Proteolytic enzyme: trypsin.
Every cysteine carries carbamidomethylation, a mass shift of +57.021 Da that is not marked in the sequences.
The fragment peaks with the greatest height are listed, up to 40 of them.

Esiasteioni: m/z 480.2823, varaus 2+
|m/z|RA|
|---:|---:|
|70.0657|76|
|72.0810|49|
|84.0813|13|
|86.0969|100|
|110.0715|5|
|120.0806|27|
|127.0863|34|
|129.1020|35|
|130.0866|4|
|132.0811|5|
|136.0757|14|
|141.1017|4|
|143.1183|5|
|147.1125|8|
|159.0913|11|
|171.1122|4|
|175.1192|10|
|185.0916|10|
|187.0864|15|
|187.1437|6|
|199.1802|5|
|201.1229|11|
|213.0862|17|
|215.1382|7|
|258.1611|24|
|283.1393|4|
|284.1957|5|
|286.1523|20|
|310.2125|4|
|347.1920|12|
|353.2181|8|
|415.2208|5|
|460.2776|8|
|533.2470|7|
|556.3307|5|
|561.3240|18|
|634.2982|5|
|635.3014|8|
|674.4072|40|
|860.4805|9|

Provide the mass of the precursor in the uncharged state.
958.550 Da = 2 × (m/z − 1.00728).

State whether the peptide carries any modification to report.
No reportable modification.

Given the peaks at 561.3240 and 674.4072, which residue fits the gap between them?
A difference of 113.0832 is observed; it matches leucine or isoleucine (L/I), residue mass 113.0841.

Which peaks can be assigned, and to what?
imm(V) (72.08), imm(K-NH3) (84.08), imm(L/I) (86.10), y1-H2O+ (129.10), y1-NH3+ (130.09), y1+ (147.11), imm(W) (159.09), IT-CO internal (187.14), IT internal (215.14), a2+ (258.16), b2+ (286.15), y3+ (347.19), TLAE internal (415.22), y4+ (460.28), y5+ (561.32), y6+ (674.41), y7+ (860.48)

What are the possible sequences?
1. VWITLAEK | firm

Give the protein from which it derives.
Glutathione S-transferase (SMACR_01241, A0A8S8ZHI3), residues 93 to 100.

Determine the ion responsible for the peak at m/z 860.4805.
The ion observed at m/z 860.4805 is y7+. It represents the last 7 residues (WITLAEK), charge 1+.